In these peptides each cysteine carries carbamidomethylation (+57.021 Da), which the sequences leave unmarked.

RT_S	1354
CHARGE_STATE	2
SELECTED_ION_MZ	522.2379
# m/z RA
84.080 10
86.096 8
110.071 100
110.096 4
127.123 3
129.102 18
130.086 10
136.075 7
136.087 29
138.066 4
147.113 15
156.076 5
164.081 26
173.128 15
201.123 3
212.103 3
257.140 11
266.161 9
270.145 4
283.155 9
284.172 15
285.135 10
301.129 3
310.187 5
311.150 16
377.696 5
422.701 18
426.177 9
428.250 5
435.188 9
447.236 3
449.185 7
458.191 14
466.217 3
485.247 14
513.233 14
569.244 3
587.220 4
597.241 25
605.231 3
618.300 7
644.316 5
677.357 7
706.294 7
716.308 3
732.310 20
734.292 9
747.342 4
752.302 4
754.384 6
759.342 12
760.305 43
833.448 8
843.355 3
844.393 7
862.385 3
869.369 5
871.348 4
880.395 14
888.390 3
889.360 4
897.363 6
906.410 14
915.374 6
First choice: [Delta:H(2)C(2)]-HFDGNYHK (moderate)
Neutral mass: 1042.461 Da
Interpreted peaks:
imm H	110.071
b(6)	760.305
a(1)	136.087
b(1)	164.081
b(5)	597.241
a(6)	732.310
y(1)-H2O	129.102
b(2)	311.150
y(1)	147.113
y(2)	284.172
y(7)	880.395
precursor-H2O^2	513.233
y(1)-NH3	130.086
imm K-NH3	84.080
a(2)	283.155
b(3)	426.177
y(2)-H2O	266.161
imm Y	136.075
b(7)^2	449.185
y(5)	618.300
b(7)	897.363
a(7)	869.369
a(5)	569.244
y(3)	447.236
y(7)-H2O	862.385
internal YH	301.129

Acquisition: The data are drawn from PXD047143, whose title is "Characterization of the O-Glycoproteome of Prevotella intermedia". Sample from Prevotella intermedia ATCC 25611 = DSM 20706. Sample details: strain: ATCC 25611. Digested with trypsin. Instrument | Orbitrap Fusion Lumos.